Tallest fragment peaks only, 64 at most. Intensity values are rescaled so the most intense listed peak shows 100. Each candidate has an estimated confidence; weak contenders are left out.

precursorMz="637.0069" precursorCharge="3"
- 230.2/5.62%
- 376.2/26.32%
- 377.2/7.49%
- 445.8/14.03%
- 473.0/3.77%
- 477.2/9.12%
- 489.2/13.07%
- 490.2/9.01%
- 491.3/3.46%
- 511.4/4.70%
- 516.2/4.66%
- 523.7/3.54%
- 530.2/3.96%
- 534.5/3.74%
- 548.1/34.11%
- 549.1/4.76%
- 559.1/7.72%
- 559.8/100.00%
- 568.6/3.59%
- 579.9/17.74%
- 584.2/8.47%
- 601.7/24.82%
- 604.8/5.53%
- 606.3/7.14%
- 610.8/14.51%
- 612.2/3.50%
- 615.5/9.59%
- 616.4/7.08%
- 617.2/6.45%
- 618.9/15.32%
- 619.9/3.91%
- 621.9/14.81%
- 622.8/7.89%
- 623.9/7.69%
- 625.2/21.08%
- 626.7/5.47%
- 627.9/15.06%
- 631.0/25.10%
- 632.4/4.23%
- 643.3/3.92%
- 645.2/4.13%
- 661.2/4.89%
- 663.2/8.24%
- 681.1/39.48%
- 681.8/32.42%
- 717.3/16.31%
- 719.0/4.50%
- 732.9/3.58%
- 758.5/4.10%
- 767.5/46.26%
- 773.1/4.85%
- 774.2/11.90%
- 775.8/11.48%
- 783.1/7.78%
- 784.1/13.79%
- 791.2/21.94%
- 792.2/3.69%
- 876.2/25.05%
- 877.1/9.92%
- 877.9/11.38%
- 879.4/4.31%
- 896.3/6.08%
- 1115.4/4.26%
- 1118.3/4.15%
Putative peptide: [TMT6plex]-EIFRDLDQDGDK[TMT6plex] (99%)
Modifications: a TMT 6/10/11-plex tag on the N-terminus and a TMT 6/10/11-plex tag on K12
Formula: C77[13C]8H135N19[15N]2O28
Bonds covered: 6 of 11
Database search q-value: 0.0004
From protein: 45 kDa calcium-binding protein (Sdf4, Q61112)
Protein positions: 239-250
Taxon: Mus musculus
Assignments:
376.2 → y1
377.2 → y1 13C
445.8 → b5(2+)
530.2 → y3-H2O
548.1 → y3
549.1 → y3 13C
559.8 → b7(2+)
631.0 → p-H2O(3+)
645.2 → y4-H2O
663.2 → y4
681.1 → b9(2+)
767.5 → b11(2+)
774.2 → y5-NH3
775.8 → y11(2+)
791.2 → y5
792.2 → y5 13C

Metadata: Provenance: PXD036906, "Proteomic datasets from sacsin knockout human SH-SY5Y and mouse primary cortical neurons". Derived from Mus musculus. Lysates acetone precipitated, reduced, alkylated, trypsin digested, TMT labelled and mixed, high pH reversed-phase fractionated into 24 concatenated fractions; nanoLC C18 on Orbitrap Fusion Lumos in SPS-MS3 mode. enzyme=trypsin. For these spectra the fragmentation method was CID. Low-resolution MS/MS; allow 0.5 m/z on fragment masses.